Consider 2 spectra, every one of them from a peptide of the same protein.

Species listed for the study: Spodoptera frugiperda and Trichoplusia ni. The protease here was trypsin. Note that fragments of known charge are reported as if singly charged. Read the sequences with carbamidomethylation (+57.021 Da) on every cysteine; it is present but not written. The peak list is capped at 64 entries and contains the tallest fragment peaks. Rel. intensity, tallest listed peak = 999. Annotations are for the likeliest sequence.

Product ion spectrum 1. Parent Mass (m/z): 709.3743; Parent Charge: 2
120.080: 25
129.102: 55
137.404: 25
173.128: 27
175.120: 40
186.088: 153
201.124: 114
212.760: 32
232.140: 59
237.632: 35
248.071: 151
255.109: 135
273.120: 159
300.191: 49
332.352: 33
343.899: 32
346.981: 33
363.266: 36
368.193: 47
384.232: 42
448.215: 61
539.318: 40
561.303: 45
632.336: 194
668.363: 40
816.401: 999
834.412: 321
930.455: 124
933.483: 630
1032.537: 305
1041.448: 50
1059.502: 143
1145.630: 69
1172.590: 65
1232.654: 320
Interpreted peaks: 175.120 -> y1; 232.140 -> y2; 448.215 -> y4; 561.303 -> y5; 632.336 -> y6; 834.412 -> y7; 933.483 -> y8; 1032.537 -> y9; 1145.630 -> y10; 1232.654 -> y11; 186.088 -> b2; 273.120 -> b3; 816.401 -> y7-H2O; 255.109 -> b3-H2O; 368.193 -> b4-H2O; 173.128 -> internal SL-CO; 201.124 -> internal SL; 300.191 -> internal SLV
Interpretation: GQSLVVW[Oxidation]AISEGR - 0.90

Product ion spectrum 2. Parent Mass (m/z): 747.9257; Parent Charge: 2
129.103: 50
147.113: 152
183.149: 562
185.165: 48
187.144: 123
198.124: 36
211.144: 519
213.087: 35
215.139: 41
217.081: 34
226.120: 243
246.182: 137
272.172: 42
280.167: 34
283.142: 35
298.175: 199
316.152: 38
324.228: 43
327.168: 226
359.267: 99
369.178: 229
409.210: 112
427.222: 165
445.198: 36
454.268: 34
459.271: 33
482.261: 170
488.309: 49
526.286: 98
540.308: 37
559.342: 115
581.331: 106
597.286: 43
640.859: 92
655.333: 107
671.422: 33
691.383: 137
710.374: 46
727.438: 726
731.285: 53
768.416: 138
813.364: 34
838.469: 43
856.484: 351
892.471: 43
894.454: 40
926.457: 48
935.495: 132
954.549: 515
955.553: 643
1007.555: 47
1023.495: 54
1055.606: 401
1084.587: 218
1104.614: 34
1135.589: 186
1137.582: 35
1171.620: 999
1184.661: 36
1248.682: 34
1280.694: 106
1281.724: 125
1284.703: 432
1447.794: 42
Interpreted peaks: 147.113 -> y1; 246.182 -> y2; 359.267 -> y3; 488.309 -> y4; 559.342 -> y5; 727.438 -> y7; 856.484 -> y8; 955.553 -> y9; 1084.587 -> y10; 1171.620 -> y11; 1284.703 -> y12; 691.383 -> y13++; 211.144 -> b2; 324.228 -> b3; 540.308 -> b5; 768.416 -> b7; 1007.555 -> b10; 129.103 -> y1-H2O; 838.469 -> y8-H2O; 183.149 -> a2; 217.081 -> internal SE; 280.167 -> internal PLS-H2O; 298.175 -> internal PLS; 316.152 -> internal SEV; 369.178 -> internal EPAA; 427.222 -> internal PLSE; 482.261 -> internal PAAEI; 526.286 -> internal PLSEV; 581.331 -> internal PAAEIV; 655.333 -> internal PLSEVE
Interpretation: IPLSEVEPAAEIVK - 0.99

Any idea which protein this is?
glutamate synthase (NADH) (LOC113502498, A0A7E5WIC2, Trichoplusia ni).